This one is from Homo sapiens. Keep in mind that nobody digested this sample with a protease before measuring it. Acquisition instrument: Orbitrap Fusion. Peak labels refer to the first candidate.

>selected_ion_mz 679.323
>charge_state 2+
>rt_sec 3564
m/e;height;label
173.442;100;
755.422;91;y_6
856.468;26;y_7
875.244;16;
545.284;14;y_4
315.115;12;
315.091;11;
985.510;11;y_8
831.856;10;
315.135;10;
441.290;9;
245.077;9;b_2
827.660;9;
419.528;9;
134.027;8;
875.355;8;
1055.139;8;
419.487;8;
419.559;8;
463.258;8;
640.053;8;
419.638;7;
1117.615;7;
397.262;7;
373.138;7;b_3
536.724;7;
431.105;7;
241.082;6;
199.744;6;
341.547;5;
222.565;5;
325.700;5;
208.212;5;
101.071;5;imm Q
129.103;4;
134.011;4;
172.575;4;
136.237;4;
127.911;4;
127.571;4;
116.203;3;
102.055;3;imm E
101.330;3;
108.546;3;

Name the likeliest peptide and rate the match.
DEQETPLPRSW
ID confidence: 99%

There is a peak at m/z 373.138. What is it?
The signal at m/z 373.138 is annotated b_3: the first 3 residues (DEQ), charge 1+.

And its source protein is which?
Ran-binding protein 9 (RANBP9, Q96S59), residues 159 to 169.

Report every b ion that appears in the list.
b2 and b3.

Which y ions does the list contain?
y4, y6, y7 and y8.